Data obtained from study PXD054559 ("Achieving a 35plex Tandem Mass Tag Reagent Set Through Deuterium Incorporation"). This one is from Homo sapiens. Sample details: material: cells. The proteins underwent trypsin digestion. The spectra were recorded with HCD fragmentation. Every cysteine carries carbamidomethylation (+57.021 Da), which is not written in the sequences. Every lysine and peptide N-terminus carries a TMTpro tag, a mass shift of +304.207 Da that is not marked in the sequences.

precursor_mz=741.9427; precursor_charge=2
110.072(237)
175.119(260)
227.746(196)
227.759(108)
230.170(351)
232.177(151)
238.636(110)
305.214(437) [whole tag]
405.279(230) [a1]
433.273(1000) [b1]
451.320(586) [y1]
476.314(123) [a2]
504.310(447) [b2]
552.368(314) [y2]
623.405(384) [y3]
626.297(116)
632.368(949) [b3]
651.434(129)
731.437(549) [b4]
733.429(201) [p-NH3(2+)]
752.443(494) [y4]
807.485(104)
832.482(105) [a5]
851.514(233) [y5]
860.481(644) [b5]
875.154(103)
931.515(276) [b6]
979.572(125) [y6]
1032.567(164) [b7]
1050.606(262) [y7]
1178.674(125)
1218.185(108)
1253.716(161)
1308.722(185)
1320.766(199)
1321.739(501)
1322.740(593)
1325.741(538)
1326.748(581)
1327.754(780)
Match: QAQVEATK (almost certain)
Modified residues: only the fixed ones
Chemical formula: C52[13C]14H113N13[15N]4O20
Calculated mass: 1481.8699 Da
Error: +0.6 ppm
Bonds covered: 7 of 7
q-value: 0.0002
Protein's organism: Homo sapiens
Measured neutral mass: 1481.871 Da
Residues the ladder does not order: none